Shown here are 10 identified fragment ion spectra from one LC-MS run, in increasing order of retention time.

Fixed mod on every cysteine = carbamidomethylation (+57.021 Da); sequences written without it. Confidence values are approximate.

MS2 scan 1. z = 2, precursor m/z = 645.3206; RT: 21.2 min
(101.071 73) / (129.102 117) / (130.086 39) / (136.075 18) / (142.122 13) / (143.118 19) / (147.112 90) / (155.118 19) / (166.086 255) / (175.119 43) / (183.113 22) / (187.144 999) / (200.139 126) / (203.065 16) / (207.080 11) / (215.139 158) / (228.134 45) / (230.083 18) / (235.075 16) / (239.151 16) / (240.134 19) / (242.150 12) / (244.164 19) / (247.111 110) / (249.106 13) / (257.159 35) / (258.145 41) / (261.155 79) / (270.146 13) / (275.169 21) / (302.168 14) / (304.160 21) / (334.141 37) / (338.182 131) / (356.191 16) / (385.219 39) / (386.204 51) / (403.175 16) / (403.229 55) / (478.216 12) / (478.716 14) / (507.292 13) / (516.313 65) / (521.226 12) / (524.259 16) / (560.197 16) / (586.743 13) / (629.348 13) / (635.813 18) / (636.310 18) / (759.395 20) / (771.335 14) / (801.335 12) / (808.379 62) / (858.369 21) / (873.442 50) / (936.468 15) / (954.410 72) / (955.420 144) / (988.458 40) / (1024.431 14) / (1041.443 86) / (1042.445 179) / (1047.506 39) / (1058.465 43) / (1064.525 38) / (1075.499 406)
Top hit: TISDNNELQQK [almost certain]
Explained peaks: 187.144 a2+, 1075.499 y9+, 215.139 b2+, 129.102 y1-H2O+, 147.112 y1+, 101.071 immonium Q, 516.313 y4+, 403.229 y3+, 386.204 y3-NH3+, 873.442 y7+, 1058.465 y9-NH3+, 258.145 y2-NH3+, 988.458 y8+, 385.219 y3-H2O+, 130.086 y1-NH3+, 257.159 y2-H2O+, 275.169 y2+, 759.395 y6+, 636.310 precursor-H2O++, 203.065 internal SD, 302.168 b3+, 242.150 internal LQ

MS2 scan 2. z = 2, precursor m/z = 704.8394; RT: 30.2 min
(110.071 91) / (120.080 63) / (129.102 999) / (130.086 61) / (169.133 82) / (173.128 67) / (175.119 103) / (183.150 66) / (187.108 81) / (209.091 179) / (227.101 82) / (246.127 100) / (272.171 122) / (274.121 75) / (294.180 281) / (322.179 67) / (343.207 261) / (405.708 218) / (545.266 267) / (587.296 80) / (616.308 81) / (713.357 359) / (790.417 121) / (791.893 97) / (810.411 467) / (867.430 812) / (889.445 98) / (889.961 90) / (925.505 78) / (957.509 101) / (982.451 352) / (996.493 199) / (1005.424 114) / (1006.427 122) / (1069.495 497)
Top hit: EPISDGPPASDAPR [almost certain]
Explained peaks: 867.430 y9+, 1069.495 y11+, 810.411 y8+, 713.357 y7+, 982.451 y10+, 545.266 y5+, 343.207 y3+, 405.708 y8++, 209.091 b2-H2O+, 272.171 y2+, 175.119 y1+, 227.101 b2+, 616.308 y6+, 322.179 b3-H2O+

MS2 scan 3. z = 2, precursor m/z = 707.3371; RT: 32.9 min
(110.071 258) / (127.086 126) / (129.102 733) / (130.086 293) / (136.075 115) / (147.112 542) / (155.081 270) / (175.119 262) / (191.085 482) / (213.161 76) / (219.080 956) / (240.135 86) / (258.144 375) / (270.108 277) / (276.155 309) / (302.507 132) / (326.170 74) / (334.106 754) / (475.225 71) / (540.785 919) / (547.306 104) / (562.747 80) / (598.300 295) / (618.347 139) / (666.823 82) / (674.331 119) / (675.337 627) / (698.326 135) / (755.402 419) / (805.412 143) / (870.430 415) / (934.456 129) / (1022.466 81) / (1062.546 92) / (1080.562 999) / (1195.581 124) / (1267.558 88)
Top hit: M(ox)ADPLDHATGIEK [almost certain]
Explained peaks: 1080.562 y10+, 219.080 b2+, 540.785 y10++, 334.106 b3+, 129.102 y1-H2O+, 675.337 precursor-CH4SO++, 147.112 y1+, 191.085 a2+, 755.402 y7+, 870.430 y8+, 258.144 y2-H2O+, 276.155 y2+, 598.300 y11++, 130.086 y1-NH3+, 270.108 b3-CH4SO+, 155.081 b2-CH4SO+, 110.071 immonium H, 618.347 y6+, 698.326 precursor-H2O++, 1195.581 y11+, 547.306 y5+, 1062.546 y10-H2O+, 1267.558 b12+, 326.170 internal DPL

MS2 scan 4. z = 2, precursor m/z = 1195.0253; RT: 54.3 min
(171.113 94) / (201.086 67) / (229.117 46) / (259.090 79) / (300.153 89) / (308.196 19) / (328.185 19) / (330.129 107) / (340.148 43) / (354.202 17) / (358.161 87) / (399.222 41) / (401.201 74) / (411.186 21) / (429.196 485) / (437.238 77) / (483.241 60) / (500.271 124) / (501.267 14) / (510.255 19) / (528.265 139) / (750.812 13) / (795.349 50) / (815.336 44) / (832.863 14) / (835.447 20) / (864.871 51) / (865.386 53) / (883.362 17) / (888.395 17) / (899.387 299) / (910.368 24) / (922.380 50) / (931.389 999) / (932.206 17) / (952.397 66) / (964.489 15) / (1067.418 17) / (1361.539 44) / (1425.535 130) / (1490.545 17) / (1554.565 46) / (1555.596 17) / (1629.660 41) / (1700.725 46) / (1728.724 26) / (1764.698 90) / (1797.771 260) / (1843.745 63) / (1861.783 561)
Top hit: VAEEVPPLEGGEDDASRM(ox)EEVD [highly likely]
Explained peaks: 931.389 y17++, 1861.783 y17+, 429.196 b4+, 899.387 y17-CH4SO++, 1797.771 y17-CH4SO+, 528.265 b5+, 1425.535 y13+, 500.271 a5+, 330.129 internal AEE, 171.113 b2+, 1764.698 y16+, 300.153 b3+, 358.161 internal EEV, 259.090 internal EE, 437.238 internal PPLE, 401.201 a4+, 201.086 internal AE, 952.397 y8+, 1843.745 y17-H2O+, 922.380 y17-H2O++, 229.117 internal EV, 1554.565 y14+, 1361.539 y13-CH4SO+, 340.148 internal EEV-H2O, 411.186 b4-H2O+, 835.447 b8+, 510.255 b5-H2O+, 308.196 internal PPL, 888.395 y8-CH4SO+, 1067.418 y9+, 964.489 b9+

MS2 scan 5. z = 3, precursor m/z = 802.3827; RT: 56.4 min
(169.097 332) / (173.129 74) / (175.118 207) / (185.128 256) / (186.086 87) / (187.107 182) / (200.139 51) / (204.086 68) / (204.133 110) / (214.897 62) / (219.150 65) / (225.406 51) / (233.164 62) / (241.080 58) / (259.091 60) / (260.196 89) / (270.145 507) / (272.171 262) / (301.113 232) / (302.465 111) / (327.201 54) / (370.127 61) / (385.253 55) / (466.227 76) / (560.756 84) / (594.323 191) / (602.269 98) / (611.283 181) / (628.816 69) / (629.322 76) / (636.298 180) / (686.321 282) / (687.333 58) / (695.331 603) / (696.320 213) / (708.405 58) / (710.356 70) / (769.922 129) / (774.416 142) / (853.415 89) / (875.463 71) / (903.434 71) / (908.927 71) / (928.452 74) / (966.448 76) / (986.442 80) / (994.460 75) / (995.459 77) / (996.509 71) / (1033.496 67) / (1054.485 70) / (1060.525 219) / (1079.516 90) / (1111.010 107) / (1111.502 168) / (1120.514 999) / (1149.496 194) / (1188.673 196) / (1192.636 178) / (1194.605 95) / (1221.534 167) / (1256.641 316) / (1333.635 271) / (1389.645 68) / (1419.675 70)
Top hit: LAGGSDAQTGQYPYM(ox)AAIKFDGK [highly likely]
Explained peaks: 1256.641 y11+, 185.128 b2+, 1149.496 b12+, 594.323 y5+, 187.107 y2-NH3+, 1192.636 y11-CH4SO+, 1111.502 y21++ M+1, 204.133 y2+, 1111.010 y21++, 853.415 y15++, 186.086 internal AGG, 986.442 b11+, 466.227 y4+, 629.322 y11++ M+1, 996.509 y9+, 908.927 y16-NH3++, 1419.675 y12+, 710.356 y12++, 628.816 y11++

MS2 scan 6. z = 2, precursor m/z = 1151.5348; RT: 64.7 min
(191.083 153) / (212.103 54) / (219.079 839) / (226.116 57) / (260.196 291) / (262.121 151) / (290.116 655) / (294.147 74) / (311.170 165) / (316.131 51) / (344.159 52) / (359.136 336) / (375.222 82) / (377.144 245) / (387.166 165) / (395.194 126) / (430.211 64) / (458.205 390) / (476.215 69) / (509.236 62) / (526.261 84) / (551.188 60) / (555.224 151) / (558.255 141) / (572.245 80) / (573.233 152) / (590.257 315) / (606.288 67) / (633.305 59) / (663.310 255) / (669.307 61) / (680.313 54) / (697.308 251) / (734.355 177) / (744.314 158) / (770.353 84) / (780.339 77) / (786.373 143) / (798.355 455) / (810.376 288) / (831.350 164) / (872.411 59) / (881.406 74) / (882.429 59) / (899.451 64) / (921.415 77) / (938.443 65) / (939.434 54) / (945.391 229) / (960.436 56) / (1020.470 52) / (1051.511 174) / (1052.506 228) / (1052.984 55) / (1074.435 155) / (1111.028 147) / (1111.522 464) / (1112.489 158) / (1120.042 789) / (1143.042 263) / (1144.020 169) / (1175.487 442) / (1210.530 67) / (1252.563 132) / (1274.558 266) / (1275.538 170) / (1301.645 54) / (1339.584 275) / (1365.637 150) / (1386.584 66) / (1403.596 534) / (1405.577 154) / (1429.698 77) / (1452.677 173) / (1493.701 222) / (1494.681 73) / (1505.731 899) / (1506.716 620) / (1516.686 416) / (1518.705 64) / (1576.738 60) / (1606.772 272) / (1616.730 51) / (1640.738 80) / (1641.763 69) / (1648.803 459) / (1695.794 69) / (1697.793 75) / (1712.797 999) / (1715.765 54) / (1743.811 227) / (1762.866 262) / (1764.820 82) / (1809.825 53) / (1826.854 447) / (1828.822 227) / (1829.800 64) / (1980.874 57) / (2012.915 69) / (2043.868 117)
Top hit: M(ox)AASVNPVIEVTENSGEYTM(ox)K [almost certain]
Explained peaks: 1712.797 y15+, 219.079 b2+, 290.116 b3+, 1403.596 y12+, 1648.803 y15-CH4SO+, 1826.854 y16+, 1175.487 y10+, 1516.686 y13+, 458.205 b5-H2O+, 359.136 b4-H2O+, 590.257 b6+, 1274.558 y11+, 377.144 b4+, 945.391 y8+, 1452.677 y13-CH4SO+, 311.170 internal VNP, 831.350 y7+, 744.314 y6+, 1074.435 y9+, 191.083 a2+, 573.233 b6-NH3+, 262.121 a3+, 786.373 b8+, 558.255 y4+, 395.194 y3+, 526.261 b6-CH4SO+, 572.245 b6-H2O+, 294.147 y2+, 2012.915 y18+, 476.215 b5+, 1695.794 y15-NH3+, 1386.584 y12-NH3+, 899.451 b9+, 669.307 b7-H2O+, 882.429 b9-NH3+, 226.116 b3-CH4SO+, 212.103 internal NP, 1809.825 y16-NH3+
Probable second peptide in the scan: AQGM(ox)GVHTPEEVLQFGCADLK (2+, m/z 1152.04): 260.196 y2+, 375.222 y3+, 606.288 y5+, 663.310 y6+, 697.308 b7+, 798.355 b8+, 810.376 y7+, 1051.511 y9+, 1252.563 b12+, 1365.637 b13+, 1493.701 b14+, 1505.731 y13+, 1606.772 y14+, 1697.793 b16+, 2043.868 b19+

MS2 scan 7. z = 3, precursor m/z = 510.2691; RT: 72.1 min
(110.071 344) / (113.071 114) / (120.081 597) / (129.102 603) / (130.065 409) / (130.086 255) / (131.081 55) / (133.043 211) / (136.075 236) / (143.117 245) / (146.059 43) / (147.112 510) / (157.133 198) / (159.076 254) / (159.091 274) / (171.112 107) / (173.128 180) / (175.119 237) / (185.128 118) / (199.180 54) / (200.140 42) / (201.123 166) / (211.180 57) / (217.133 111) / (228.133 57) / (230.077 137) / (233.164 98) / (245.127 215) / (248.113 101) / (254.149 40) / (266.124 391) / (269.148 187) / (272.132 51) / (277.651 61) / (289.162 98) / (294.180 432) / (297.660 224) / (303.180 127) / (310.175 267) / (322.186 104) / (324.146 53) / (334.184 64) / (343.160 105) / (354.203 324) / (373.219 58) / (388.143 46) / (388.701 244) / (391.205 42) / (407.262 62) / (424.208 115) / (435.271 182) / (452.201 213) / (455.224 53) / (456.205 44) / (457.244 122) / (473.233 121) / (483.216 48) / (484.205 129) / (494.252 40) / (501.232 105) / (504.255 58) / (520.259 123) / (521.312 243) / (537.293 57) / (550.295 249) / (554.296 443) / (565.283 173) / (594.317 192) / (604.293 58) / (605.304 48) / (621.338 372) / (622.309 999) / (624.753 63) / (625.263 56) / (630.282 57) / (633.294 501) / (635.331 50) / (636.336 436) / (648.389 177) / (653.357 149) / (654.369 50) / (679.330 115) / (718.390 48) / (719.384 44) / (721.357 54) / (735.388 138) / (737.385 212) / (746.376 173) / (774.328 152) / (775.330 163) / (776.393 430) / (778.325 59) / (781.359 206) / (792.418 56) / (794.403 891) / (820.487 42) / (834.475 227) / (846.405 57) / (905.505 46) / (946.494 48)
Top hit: GAHWLGLGTDNIFK [almost certain]
Explained peaks: 622.309 b6+, 794.403 y7+, 129.102 y1-H2O+, 120.081 immonium F, 147.112 y1+, 636.336 y5+, 294.180 y2+, 776.393 y7-H2O+, 266.124 b3+, 110.071 immonium H, 159.091 immonium W, 130.086 y1-NH3+, 388.701 y7-H2O++, 521.312 y4+, 452.201 b4+, 737.385 y6+, 594.317 a6+, 565.283 b5+, 735.388 b7+, 424.208 a4+, 343.160 internal DNI, 248.113 b3-H2O+, 407.262 y3+, 604.293 b6-H2O+, 537.293 a5+, 228.133 internal GLG, 792.418 b8+, 946.494 y9-H2O+, 388.143 internal GTDN, 719.384 y6-H2O+, 494.252 internal HWLG

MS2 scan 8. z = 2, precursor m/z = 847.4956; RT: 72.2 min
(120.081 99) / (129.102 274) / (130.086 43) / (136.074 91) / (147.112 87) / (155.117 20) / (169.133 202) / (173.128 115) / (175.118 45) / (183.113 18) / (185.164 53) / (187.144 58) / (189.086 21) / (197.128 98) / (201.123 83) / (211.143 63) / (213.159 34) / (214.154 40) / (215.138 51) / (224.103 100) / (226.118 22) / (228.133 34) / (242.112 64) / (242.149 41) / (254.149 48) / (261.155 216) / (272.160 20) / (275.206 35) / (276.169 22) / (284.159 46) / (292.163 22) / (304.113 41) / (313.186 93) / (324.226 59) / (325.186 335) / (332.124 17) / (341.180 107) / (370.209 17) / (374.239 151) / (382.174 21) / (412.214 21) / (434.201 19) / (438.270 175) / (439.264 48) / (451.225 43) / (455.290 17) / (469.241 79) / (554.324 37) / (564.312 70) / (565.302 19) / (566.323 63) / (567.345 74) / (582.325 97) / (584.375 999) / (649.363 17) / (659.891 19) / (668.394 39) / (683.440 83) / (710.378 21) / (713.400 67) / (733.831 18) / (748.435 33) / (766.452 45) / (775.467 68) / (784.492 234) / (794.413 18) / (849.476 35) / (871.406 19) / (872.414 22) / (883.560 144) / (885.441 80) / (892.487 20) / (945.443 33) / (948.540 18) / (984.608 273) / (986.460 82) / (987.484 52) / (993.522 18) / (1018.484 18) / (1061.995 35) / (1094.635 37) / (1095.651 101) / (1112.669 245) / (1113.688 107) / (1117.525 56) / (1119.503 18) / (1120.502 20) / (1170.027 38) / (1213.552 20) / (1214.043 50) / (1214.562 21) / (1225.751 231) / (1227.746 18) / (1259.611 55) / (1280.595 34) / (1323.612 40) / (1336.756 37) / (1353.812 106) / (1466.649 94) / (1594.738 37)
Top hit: GSPVQLQTVTVPIINK [almost certain]
Explained peaks: 584.375 y5+, 325.186 internal PVQ, 129.102 y1-H2O+, 984.608 y9+, 1112.669 y10+, 784.492 y7+, 1225.751 y11+, 261.155 y2+, 169.133 internal PV-CO, 374.239 y3+, 883.560 y8+, 341.180 b4+, 1353.812 y12+, 1095.651 y10-NH3+, 224.103 b3-H2O+, 197.128 internal PV, 582.325 b6+, 313.186 a4+, 147.112 y1+, 683.440 y6+, 469.241 b5+, 567.345 y5-NH3+, 564.312 b6-H2O+, 775.467 y14++, 242.112 b3+, 211.143 internal PI, 324.226 internal PII, 284.159 internal SPV, 130.086 y1-NH3+, 451.225 b5-H2O+, 242.149 internal QL, 214.154 internal QL-CO, 668.394 y12-H2O++, 554.324 a6+, 228.133 internal VQ, 710.378 b7+, 892.487 b9-H2O+, 565.302 b6-NH3+, 370.209 internal QLQ
Probable second peptide in the scan: LSTDSFFFKGEYMTGDQFYKK (3+, m/z 847.07): 201.123 b2+, 275.206 y2+, 438.270 y3+, 713.400 y5+, 885.441 y7+, 1117.525 y9+, 1280.595 y10+

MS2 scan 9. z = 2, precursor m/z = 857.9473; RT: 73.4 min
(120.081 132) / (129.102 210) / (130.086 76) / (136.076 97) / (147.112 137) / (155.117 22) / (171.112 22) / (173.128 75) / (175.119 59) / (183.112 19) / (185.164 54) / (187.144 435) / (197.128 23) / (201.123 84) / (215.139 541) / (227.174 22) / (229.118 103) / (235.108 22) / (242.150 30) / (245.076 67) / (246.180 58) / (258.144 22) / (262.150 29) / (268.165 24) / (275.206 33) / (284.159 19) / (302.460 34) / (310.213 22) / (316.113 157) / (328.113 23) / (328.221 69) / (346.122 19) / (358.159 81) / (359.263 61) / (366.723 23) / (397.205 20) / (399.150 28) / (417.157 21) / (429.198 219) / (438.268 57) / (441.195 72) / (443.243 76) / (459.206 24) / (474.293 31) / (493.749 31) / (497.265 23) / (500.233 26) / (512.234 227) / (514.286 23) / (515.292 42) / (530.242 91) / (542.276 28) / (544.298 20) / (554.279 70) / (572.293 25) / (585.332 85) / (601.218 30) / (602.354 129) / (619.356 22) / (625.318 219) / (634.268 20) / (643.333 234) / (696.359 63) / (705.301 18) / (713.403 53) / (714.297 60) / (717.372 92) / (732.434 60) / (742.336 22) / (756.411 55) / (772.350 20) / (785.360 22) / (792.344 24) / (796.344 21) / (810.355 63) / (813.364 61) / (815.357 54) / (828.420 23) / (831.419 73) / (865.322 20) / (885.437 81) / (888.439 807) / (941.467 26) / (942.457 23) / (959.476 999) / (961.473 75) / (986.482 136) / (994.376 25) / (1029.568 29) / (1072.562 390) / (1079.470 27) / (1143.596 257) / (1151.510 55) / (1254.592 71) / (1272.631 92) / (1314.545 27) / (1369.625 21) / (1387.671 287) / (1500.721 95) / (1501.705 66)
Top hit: TLIDEAIAGNDQDLVK [almost certain]
Explained peaks: 959.476 y9+, 888.439 y8+, 215.139 b2+, 187.144 a2+, 1072.562 y10+, 1387.671 y13+, 1143.596 y11+, 643.333 b6+, 625.318 b6-H2O+, 429.198 internal IDEA, 129.102 y1-H2O+, 316.113 internal DEA, 147.112 y1+, 602.354 y5+, 229.118 internal ID, 1272.631 y12+, 717.372 y6+, 585.332 y5-NH3+, 201.123 internal ID-CO, 358.159 internal IDE, 130.086 y1-NH3+, 443.243 b4+, 831.419 y7+, 554.279 b5-H2O+, 328.221 b3+, 245.076 internal DE, 359.263 y3+, 246.180 y2+, 756.411 b7+, 474.293 y4+, 242.150 internal IAG, 941.467 y9-H2O+, 572.293 b5+, 197.128 b2-H2O+, 942.457 y9-NH3+, 227.174 internal LI, 310.213 b3-H2O+, 544.298 a5+
Probable second peptide in the scan: HTVPALLVLQDCDIECAGADDEK (3+, m/z 857.07): 619.356 b6+, 634.268 y6+, 705.301 y7+, 732.434 b7+, 994.376 y9+

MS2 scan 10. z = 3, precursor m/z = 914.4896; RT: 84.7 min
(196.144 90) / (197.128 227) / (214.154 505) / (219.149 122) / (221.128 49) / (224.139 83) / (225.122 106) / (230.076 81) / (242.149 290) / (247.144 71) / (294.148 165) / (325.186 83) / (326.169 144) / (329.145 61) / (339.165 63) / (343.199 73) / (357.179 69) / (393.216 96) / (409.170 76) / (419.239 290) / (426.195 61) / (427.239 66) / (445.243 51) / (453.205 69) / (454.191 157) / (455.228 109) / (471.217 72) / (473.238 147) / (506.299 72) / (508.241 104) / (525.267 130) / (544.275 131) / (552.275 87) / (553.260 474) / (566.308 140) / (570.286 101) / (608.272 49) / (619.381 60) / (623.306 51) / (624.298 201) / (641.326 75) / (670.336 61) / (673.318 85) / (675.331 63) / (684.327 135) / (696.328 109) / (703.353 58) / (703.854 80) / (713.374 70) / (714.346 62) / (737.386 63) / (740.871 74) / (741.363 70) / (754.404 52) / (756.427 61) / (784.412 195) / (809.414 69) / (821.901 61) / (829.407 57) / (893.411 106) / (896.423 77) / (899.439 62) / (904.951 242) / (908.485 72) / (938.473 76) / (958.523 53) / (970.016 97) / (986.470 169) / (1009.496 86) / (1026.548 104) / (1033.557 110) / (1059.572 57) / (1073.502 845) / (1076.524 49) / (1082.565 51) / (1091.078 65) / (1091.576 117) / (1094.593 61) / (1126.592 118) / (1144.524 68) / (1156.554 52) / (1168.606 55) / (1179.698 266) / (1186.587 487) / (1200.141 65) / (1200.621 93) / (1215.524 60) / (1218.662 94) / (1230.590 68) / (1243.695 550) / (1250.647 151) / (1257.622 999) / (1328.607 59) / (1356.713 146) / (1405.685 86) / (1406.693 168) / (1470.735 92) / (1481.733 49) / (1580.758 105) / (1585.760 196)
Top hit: QLTFAEISQETHLPIGEVELLVM(ox)K [almost certain]
Explained peaks: 1243.695 y11+, 214.154 a2+, 242.149 b2+, 1179.698 y11-CH4SO+, 294.148 y2+, 1250.647 y22++, 473.238 b4-NH3+, 326.169 b3-NH3+, 684.327 b12-H2O++, 544.275 b5-NH3+, 1126.592 y20++, 1091.576 y19++ M+1, 1033.557 y9+, 225.122 b2-NH3+, 1026.548 y18++, 970.016 y17++, 393.216 y3+, 673.318 b6-NH3+, 325.186 b3-H2O+, 224.139 b2-H2O+, 740.871 b13-H2O++, 343.199 b3+, 506.299 y4+, 908.485 precursor-H2O+++, 741.363 b13-NH3++, 1230.590 b11-H2O+, 1091.078 y19++, 1200.141 y21++, 1094.593 y20-CH4SO++, 619.381 y5+, 958.523 y8-H2O+, 1082.565 y19-NH3++, 1481.733 b13-NH3+

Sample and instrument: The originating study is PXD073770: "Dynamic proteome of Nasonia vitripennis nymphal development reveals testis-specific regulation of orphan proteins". Derived from Nasonia vitripennis. Enzyme: trypsin. The experiment used Q Exactive HF as its mass spectrometer.